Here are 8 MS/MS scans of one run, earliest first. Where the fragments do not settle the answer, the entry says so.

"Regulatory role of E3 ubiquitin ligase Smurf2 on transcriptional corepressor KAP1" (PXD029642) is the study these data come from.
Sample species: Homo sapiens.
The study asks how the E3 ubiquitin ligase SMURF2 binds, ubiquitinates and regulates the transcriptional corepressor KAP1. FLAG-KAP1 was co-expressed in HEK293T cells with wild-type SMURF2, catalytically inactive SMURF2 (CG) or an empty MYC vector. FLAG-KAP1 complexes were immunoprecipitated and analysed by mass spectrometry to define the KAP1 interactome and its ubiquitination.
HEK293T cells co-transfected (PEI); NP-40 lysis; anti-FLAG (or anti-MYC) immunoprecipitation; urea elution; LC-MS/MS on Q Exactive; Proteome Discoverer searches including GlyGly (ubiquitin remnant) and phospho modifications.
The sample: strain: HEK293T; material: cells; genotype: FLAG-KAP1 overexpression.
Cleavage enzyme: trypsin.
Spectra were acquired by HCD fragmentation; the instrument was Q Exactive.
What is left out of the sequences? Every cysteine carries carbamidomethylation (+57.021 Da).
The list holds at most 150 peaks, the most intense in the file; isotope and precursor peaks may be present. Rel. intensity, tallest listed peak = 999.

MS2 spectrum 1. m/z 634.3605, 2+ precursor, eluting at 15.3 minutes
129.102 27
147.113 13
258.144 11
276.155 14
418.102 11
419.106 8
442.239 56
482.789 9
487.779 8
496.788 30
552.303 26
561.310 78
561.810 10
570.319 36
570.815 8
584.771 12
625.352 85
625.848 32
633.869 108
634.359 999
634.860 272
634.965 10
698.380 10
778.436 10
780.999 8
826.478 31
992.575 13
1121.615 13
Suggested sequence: RLGDKHATLQ(deam)K, very high
Mods: deamidation on Q10
Protein: Transcription intermediary factor 1-beta (TRIM28, Q13263)
Stretches of unproven order: R1-D4, H6-A7, T8-L9
What each peak is:
- y1-H2O, 129.102
- y1, 147.113
- y2-H2O, 258.144
- y2, 276.155
- b4, 442.239
- b9-H2O^2+, 487.779
- b9^2+, 496.788
- b10-H2O^2+, 552.303
- b10^2+, 561.310
- b10^2+ iso1, 561.810
- prec-H2O^2+, 625.352
- prec-H2O^2+ iso1, 625.848
- prec^2+, 634.359
- prec^2+ iso1, 634.860
- y6, 698.380
- b7, 778.436
- y7, 826.478
- b9, 992.575
- b10, 1121.615

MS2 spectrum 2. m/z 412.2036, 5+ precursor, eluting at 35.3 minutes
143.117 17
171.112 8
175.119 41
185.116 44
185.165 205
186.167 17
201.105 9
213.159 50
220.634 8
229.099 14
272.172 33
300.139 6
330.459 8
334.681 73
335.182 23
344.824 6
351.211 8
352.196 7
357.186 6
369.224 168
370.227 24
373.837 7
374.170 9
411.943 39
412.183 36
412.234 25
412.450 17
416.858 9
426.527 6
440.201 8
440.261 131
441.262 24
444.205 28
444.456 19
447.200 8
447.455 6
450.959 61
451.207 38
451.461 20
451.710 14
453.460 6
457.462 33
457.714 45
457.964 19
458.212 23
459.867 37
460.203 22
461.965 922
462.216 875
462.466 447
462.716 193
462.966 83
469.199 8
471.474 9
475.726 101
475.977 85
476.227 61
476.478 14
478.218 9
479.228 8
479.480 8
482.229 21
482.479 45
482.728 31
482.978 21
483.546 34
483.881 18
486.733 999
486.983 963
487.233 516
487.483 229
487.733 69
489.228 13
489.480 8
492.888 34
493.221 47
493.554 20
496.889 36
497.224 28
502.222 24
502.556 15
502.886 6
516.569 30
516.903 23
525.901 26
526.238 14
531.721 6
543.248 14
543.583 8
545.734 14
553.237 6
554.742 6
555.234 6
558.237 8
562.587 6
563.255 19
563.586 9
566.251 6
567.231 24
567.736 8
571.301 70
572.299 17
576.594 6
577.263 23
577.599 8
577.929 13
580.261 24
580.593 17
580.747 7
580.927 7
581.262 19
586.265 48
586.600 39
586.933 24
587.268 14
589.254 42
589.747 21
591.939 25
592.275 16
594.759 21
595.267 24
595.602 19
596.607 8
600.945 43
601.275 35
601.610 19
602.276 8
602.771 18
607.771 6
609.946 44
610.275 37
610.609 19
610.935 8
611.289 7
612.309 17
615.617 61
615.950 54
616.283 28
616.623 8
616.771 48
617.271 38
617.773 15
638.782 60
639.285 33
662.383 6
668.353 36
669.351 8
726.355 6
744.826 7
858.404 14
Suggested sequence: IVAERPGTNSTGPAPMAPPR with a calcium ion in place of two protons (+37.947 Da) (unlocalised), low
What each peak is:
- y1, 175.119
- y3^2+, 185.116
- a2, 185.165
- a2 iso1, 186.167
- b2, 213.159
- y4^2+, 220.634
- y2, 272.172
- y6^2+, 334.681
- y6^2+ iso1, 335.182
- y3-H2O, 351.211
- y3-NH3, 352.196
- y3, 369.224
- y3 iso1, 370.227
- y4, 440.261
- y4 iso1, 441.262
- y5, 571.301
- y5 iso1, 572.299
- y17^3+, 591.939
- y17^3+ iso1, 592.275
- b12-NH3^2+, 602.771
- y18^3+, 615.617
- y18^3+ iso1, 615.950
- y18^3+ iso2, 616.283
- y18^3+ iso3, 616.623
- y6, 668.353
- y6 iso1, 669.351

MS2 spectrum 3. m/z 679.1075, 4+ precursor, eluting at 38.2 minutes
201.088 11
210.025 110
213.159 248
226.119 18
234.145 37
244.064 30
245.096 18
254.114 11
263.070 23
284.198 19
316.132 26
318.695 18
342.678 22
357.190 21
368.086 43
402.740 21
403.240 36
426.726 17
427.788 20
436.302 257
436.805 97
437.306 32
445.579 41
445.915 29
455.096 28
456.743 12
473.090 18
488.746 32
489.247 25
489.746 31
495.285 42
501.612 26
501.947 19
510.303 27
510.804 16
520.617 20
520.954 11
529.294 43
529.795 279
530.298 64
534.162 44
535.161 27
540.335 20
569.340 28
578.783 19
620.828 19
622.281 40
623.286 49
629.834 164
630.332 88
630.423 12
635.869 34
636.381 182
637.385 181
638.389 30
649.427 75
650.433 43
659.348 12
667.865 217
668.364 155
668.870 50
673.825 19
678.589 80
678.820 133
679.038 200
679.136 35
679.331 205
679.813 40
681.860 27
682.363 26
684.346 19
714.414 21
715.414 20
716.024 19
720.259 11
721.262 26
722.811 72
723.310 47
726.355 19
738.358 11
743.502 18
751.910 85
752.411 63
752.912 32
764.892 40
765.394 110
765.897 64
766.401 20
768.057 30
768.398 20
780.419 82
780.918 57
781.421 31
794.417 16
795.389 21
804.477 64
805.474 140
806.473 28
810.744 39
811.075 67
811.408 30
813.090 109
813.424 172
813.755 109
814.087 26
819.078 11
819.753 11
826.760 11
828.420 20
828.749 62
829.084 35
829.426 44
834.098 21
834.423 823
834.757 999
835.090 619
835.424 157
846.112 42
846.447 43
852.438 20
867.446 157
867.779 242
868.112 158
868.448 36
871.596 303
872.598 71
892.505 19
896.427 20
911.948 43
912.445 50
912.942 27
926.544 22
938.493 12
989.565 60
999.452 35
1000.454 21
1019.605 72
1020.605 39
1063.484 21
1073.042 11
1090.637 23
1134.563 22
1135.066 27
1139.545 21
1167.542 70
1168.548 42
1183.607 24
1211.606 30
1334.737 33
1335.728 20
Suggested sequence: IVAERPGTNS(fo)TGPAPM(ox)APPRAPGPLSK, very low or IVAERPGTNST(fo)GPAPM(ox)APPRAPGPLSK, very low or IVAERPGT(fo)NSTGPAPM(ox)APPRAPGPLSK, very low
Same sequence; the site is what is uncertain.
What each peak is, assuming the first:
- b2, 213.159
- GPA internal, 226.119
- y2, 234.145
- b3, 284.198
- APM(ox) internal, 316.132
- AER internal, 357.190
- y13^3+, 445.579
- y13^3+ iso1, 445.915
- y15^3+, 501.612
- y15^3+ iso1, 501.947
- y10^2+, 510.303
- y10^2+ iso1, 510.804
- y16^3+, 520.617
- y16^3+ iso1, 520.954
- b5, 569.340
- y13-CH4SO^2+, 635.869
- y13-NH3^2+, 659.348
- y13^2+, 667.865
- y13^2+ iso1, 668.364
- y13^2+ iso2, 668.870
- y15^2+, 751.910
- y15^2+ iso1, 752.411
- y15^2+ iso2, 752.912
- y16^2+, 780.419
- y16^2+ iso1, 780.918
- y16^2+ iso2, 781.421
- y24^3+, 810.744
- y24^3+ iso1, 811.075
- y24^3+ iso2, 811.408
- y25^3+, 834.423
- y25^3+ iso1, 834.757
- y25^3+ iso2, 835.090
- y25^3+ iso3, 835.424
- y26^3+, 867.446
- y26^3+ iso1, 867.779
- y26^3+ iso2, 868.112
- y26^3+ iso3, 868.448
- y10, 1019.605
- y10 iso1, 1020.605
- y22^2+, 1073.042
- y11, 1090.637
- a12, 1183.607
- b12, 1211.606
- y13, 1334.737

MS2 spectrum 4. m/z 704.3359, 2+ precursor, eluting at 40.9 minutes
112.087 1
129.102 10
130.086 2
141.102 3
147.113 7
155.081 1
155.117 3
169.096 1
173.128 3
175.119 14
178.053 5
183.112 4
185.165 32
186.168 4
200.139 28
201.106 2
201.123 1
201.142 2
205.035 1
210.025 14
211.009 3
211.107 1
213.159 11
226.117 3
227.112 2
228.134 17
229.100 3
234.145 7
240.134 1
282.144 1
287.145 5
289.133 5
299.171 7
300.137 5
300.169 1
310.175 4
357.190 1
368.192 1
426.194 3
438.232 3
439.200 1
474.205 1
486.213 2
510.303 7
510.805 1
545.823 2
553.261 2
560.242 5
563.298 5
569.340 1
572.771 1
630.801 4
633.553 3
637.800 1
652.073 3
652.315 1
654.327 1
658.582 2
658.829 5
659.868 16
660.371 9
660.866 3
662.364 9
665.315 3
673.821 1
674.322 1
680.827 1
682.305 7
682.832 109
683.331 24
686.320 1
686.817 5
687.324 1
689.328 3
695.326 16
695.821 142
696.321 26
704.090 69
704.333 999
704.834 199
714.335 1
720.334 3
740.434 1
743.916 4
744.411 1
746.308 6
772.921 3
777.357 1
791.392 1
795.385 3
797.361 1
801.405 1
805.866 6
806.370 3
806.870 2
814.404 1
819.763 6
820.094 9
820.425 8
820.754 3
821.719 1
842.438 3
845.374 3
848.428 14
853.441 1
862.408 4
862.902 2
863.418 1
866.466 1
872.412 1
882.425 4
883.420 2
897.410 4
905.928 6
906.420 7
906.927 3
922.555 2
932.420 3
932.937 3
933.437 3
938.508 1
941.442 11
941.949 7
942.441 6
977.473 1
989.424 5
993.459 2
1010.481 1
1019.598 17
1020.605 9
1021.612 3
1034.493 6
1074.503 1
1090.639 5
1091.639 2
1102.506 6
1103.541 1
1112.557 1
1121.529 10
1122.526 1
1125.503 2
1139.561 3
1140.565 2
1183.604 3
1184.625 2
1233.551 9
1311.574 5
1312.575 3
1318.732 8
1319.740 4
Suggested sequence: (carb)-SRSGEGEVSGLMR, low
What each peak is:
- immonium R-NH3, 112.087
- y1, 175.119
- b2, 287.145
- y2-NH3, 289.133
- b10-H2O^2+, 486.213
- b5, 560.242
- y5, 563.298
- y12-NH3^2+, 630.801
- y6, 662.364
- prec-H2O^2+, 695.326
- prec-NH3^2+, 695.821
- prec-NH3^2+ iso1, 696.321
- prec^2+, 704.333
- prec^2+ iso1, 704.834
- b7, 746.308
- b8, 845.374
- y8, 848.428
- y9, 977.473
- b10, 989.424
- y10, 1034.493
- b11, 1102.506
- y11, 1121.529
- y11 iso1, 1122.526
- b12, 1233.551

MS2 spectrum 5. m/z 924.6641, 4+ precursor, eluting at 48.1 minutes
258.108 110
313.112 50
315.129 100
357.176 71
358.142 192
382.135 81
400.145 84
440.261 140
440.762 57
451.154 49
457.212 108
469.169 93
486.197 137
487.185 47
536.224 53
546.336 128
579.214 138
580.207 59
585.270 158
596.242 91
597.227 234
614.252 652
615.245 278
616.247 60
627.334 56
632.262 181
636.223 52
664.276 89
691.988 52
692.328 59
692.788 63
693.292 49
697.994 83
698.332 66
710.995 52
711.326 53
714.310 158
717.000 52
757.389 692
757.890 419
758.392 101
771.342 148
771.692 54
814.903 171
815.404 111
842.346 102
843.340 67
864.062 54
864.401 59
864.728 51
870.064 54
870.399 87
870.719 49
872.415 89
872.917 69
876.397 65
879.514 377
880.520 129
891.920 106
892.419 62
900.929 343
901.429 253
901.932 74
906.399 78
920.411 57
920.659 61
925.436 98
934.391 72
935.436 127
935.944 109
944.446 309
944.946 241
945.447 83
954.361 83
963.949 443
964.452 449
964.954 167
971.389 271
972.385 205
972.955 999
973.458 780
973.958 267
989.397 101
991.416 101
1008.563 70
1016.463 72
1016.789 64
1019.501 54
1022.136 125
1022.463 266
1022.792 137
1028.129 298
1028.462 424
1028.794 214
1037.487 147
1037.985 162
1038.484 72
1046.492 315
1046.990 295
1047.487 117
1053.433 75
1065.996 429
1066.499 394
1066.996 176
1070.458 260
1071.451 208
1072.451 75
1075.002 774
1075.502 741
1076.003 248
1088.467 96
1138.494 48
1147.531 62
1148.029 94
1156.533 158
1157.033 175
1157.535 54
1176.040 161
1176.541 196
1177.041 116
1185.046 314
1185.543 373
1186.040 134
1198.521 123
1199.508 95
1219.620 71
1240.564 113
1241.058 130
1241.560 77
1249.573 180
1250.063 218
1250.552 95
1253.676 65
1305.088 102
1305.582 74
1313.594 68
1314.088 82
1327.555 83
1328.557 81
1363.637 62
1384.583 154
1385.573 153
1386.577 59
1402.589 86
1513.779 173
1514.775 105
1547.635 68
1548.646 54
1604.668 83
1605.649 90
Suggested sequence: no confident match

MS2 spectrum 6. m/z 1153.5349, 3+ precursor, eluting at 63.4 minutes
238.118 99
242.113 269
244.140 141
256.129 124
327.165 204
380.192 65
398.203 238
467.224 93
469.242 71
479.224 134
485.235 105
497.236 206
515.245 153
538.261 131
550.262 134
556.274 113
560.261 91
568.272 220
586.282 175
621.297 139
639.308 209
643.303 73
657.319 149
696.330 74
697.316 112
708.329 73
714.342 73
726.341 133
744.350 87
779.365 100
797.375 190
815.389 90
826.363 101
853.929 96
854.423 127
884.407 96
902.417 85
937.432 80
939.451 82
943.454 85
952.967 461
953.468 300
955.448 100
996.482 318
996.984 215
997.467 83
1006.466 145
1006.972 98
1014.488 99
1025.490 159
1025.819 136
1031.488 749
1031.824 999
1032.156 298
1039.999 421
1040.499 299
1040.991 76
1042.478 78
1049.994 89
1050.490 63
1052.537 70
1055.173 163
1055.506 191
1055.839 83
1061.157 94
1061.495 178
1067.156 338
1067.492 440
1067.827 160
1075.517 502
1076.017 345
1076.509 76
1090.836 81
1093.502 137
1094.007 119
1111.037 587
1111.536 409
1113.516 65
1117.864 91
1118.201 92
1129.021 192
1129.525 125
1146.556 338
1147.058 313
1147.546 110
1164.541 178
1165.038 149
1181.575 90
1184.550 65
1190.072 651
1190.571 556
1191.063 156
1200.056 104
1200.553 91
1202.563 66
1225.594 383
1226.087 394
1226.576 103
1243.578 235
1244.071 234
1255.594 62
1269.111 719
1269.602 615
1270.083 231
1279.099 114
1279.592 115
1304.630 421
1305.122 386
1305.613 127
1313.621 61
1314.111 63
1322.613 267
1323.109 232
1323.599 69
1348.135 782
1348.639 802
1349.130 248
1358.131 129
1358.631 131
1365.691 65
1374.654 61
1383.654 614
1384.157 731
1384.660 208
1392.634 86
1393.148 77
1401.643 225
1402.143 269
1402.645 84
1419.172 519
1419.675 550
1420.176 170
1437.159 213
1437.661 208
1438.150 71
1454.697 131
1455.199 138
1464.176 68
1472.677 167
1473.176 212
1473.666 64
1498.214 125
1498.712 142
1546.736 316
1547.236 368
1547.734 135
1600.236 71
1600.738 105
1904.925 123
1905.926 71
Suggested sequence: STAPSAAASASASAAASSPAGGGAEALELLEH(ox)CGVCR, very low or STAPSAAASASASAAASSP(ox)AGGGAEALELLEHCGVCR, very low
Same sequence; the site is what is uncertain.
What each peak is, assuming the first:
- APS-H2O internal, 238.118
- b3-H2O, 242.113
- APS internal, 256.129
- APSA internal, 327.165
- PSAAA internal, 398.203
- PSAAAS internal, 485.235
- b6-H2O, 497.236
- b6, 515.245
- b7-H2O, 568.272
- b7, 586.282
- b8-H2O, 639.308
- b8, 657.319
- b9-H2O, 726.341
- b9, 744.350
- b10-H2O, 797.375
- b10, 815.389
- b11-H2O, 884.407
- b11, 902.417
- b12-H2O, 955.448
- y19-H2O^2+, 997.467
- y19^2+, 1006.466
- y19^2+ iso1, 1006.972
- b13-H2O, 1042.478
- y20^2+, 1049.994
- y20^2+ iso1, 1050.490
- y34^3+, 1067.156
- y34^3+ iso1, 1067.492
- y34^3+ iso2, 1067.827
- y35^3+, 1090.836
- y21^2+, 1093.502
- y21^2+ iso1, 1094.007
- b14-H2O, 1113.516
- y22^2+, 1129.021
- y22^2+ iso1, 1129.525
- y23^2+, 1164.541
- y23^2+ iso1, 1165.038
- b15-H2O, 1184.550
- y24^2+, 1200.056
- y24^2+ iso1, 1200.553
- b15, 1202.563
- y25^2+, 1243.578
- y25^2+ iso1, 1244.071
- b16-H2O, 1255.594
- y26-H2O^2+, 1270.083
- y26^2+, 1279.099
- y26^2+ iso1, 1279.592
- y27-H2O^2+, 1313.621
- y27-H2O^2+ iso1, 1314.111
- y27^2+, 1322.613
- y27^2+ iso1, 1323.109
- y28^2+, 1358.131
- y28^2+ iso1, 1358.631
- y11-H2O, 1383.654
- y11-H2O iso1, 1384.660
- y29-H2O^2+, 1392.634
- y11, 1401.643
- y11 iso1, 1402.645
- y30^2+, 1437.159
- y30^2+ iso1, 1437.661
- y30^2+ iso2, 1438.150
- y12-H2O, 1454.697
- y31-NH3^2+, 1464.176
- y12, 1472.677
- y34^2+, 1600.236
- y34^2+ iso1, 1600.738

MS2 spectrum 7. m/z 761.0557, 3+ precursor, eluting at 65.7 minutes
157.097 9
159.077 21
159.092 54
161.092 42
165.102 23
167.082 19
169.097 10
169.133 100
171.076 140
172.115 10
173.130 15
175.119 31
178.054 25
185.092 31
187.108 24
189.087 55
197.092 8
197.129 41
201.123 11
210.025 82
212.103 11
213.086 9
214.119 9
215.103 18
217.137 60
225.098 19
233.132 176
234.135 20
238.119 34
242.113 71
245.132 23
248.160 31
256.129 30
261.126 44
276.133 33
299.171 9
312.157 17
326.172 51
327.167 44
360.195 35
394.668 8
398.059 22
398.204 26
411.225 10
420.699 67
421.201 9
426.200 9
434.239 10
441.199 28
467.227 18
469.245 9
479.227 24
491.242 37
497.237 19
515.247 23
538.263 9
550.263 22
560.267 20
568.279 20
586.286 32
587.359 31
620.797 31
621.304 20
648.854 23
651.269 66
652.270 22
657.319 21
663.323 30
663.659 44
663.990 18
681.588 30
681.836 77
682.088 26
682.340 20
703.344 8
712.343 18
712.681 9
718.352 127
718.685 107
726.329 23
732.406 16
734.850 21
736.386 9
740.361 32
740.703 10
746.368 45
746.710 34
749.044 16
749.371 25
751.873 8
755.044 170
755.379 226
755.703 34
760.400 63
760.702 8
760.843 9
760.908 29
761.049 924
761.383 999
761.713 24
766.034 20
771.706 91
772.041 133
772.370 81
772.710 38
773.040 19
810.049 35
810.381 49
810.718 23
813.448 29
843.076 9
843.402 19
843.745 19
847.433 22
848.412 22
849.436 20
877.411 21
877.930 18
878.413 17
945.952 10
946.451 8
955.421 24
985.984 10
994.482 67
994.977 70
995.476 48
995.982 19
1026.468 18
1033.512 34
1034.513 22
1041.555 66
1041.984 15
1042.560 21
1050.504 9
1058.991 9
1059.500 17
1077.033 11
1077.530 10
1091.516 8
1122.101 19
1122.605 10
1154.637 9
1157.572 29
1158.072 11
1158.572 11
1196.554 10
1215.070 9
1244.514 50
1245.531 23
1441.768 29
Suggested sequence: VSLERLDLDLTADSQPPVFK + a potassium ion in place of a proton (+37.956 Da) (site open), low
What each peak is:
- b2-H2O, 169.097
- b2, 187.108
- y3^2+, 197.129
- b4-H2O, 411.225
- y5, 587.359
- y11^2+, 620.797
- y11^2+ iso1, 621.304
- y13^2+, 734.850
- b13^2+, 740.361
- prec-H2O^3+, 755.044
- prec-H2O^3+ iso1, 755.379
- b7, 813.448
- y8, 955.421
- b18-NH3^2+, 985.984
- b18^2+, 994.482
- b18^2+ iso1, 994.977
- b18^2+ iso2, 995.476
- b18^2+ iso3, 995.982
- y9, 1026.468
- b9, 1041.555
- b9 iso1, 1042.560
- b19-NH3^2+, 1059.500
- b10, 1154.637

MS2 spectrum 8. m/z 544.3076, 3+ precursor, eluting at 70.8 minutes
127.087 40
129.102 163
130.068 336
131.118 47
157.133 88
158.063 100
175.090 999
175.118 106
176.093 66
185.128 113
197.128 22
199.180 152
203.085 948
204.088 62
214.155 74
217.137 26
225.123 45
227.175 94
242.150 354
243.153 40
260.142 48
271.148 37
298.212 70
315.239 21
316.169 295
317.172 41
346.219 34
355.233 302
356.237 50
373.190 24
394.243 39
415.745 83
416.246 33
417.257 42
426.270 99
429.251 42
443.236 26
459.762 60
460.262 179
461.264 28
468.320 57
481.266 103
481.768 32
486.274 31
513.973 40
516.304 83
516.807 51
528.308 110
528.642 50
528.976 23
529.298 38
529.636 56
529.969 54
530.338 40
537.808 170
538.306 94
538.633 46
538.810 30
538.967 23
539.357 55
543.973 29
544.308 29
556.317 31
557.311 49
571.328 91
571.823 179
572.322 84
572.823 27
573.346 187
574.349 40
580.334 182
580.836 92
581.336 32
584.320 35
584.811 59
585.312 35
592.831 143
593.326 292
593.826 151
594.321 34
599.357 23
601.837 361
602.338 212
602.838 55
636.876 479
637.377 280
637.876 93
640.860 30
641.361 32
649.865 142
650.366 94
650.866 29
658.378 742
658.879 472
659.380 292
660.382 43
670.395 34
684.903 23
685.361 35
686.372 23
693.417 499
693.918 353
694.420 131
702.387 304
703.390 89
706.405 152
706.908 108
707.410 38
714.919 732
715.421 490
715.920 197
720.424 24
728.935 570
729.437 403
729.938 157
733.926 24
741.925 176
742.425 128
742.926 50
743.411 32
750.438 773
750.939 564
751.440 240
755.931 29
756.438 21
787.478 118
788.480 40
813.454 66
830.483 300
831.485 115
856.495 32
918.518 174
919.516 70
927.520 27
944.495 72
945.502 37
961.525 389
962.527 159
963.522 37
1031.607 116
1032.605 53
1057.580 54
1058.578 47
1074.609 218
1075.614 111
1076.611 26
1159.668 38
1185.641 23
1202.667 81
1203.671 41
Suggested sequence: MAILQIMKELNK(carb)R, high
Mods: carbamylation on K12
Protein: Transcription intermediary factor 1-beta (TRIM28, Q13263)
Stretches of unproven order: none
What each peak is:
- AI-CO internal, 157.133
- a2, 175.090
- y1, 175.118
- a2 iso1, 176.093
- AI internal, 185.128
- IL-CO internal, 199.180
- b2, 203.085
- b2 iso1, 204.088
- LQ-CO internal, 214.155
- IL internal, 227.175
- LQ internal, 242.150
- LQ internal iso1, 243.153
- MK internal, 260.142
- AIL internal, 298.212
- b3, 316.169
- b3 iso1, 317.172
- y2, 346.219
- ILQ internal, 355.233
- ILQ internal iso1, 356.237
- QIM internal, 373.190
- y6^2+, 415.745
- y6^2+ iso1, 416.246
- AILQ internal, 426.270
- b4, 429.251
- y3-NH3, 443.236
- y3, 460.262
- y3 iso1, 461.264
- ILQI internal, 468.320
- y7^2+, 481.266
- y7^2+ iso1, 481.768
- LQIM internal, 486.274
- y8-NH3^2+, 529.298
- y8^2+, 537.808
- y8^2+ iso1, 538.306
- prec-NH3^3+, 538.633
- y8^2+ iso2, 538.810
- prec-NH3^3+ iso1, 538.967
- prec^3+, 544.308
- y4-NH3, 556.317
- b5, 557.311
- y4, 573.346
- y4 iso1, 574.349
- y9-H2O^2+, 592.831
- y9-NH3^2+, 593.326
- y9-NH3^2+ iso1, 593.826
- y9^2+, 601.837
- y9^2+ iso1, 602.338
- y9^2+ iso2, 602.838
- y10-NH3^2+, 649.865
- y10-NH3^2+ iso1, 650.366
- y10-NH3^2+ iso2, 650.866
- y10^2+, 658.378
- y10^2+ iso1, 658.879
- y10^2+ iso2, 659.380
- b6, 670.395
- y5-NH3, 685.361
- y5, 702.387
- y5 iso1, 703.390
- y11-NH3^2+, 706.405
- y11-NH3^2+ iso1, 706.908
- y11-NH3^2+ iso2, 707.410
- y11^2+, 714.919
- y11^2+ iso1, 715.421
- y11^2+ iso2, 715.920
- y12-NH3^2+, 741.925
- y12-NH3^2+ iso1, 742.425
- y12-NH3^2+ iso2, 742.926
- y12^2+, 750.438
- y12^2+ iso1, 750.939
- y12^2+ iso2, 751.440
- y6-NH3, 813.454
- y6, 830.483
- y6 iso1, 831.485
- y7-NH3, 944.495
- y7-NH3 iso1, 945.502
- y7, 961.525
- y7 iso1, 962.527
- y8-NH3, 1057.580
- y8-NH3 iso1, 1058.578
- y8, 1074.609
- y8 iso1, 1075.614
- y8 iso2, 1076.611
- y9-NH3, 1185.641
- y9, 1202.667
- y9 iso1, 1203.671